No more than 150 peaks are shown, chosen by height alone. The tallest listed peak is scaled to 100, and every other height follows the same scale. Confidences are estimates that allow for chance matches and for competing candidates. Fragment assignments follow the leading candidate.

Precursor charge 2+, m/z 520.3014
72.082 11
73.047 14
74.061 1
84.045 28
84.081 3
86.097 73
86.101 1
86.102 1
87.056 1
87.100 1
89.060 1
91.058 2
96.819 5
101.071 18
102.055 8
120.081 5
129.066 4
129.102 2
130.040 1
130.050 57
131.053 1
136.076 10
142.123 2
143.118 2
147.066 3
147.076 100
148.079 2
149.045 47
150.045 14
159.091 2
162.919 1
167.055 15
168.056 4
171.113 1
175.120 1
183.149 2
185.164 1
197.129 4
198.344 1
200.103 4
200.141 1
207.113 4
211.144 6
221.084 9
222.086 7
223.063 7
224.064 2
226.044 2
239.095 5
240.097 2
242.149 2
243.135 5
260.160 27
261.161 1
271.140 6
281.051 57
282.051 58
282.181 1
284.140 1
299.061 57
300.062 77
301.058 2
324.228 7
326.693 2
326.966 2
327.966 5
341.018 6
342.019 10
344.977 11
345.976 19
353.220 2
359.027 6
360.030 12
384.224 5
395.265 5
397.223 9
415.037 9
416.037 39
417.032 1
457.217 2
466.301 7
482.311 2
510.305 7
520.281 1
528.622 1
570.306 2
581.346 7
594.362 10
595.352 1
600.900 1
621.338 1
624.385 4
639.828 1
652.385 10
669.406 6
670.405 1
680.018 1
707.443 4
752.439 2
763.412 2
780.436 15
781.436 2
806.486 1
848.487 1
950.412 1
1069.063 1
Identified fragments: 147.076 -> y1 +Q, 260.160 -> y2 +L, 284.140 -> b2 +WP, 397.223 -> b3 +L, 510.305 -> b4 +I, 581.346 -> b5 +A, 652.385 -> b6 +A, 780.436 -> b7 +Q, 129.066 -> y1-H2O, 130.050 -> y1-NH3, 242.149 -> y2-H2O, 243.135 -> y2-NH3, 763.412 -> b7-NH3, 482.311 -> a4, 624.385 -> a6, 271.140 -> int. AAQ, 324.228 -> int. PLI, 384.224 -> int. IAAQ, 395.265 -> int. PLIA, 466.301 -> int. PLIAA, 594.362 -> int. PLIAAQ, 84.045 -> Q-NH3 immonium, 86.097 -> L/I immonium, 101.071 -> Q immonium, 159.091 -> W immonium, 131.053 -> y1-NH3 isotope, 148.079 -> y1 isotope, 781.436 -> b7 isotope
Call: WPLIAAQLQ
Match confidence: confident
Calculated monoisotopic mass: 1038.5862 Da | Precursor error: +2.0 ppm | Intensity explained: 40% | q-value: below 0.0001 | Stretches of unproven order: W1-P2

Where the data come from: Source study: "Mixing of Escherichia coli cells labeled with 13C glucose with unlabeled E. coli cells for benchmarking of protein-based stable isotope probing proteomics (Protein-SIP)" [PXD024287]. Organism of origin: Escherichia coli. The sample: strain: K-12; material: cell pellet; medium: M9 minimal medium with glucose. The digestion used trypsin. Instrument: Q Exactive Plus; fragmentation: HCD.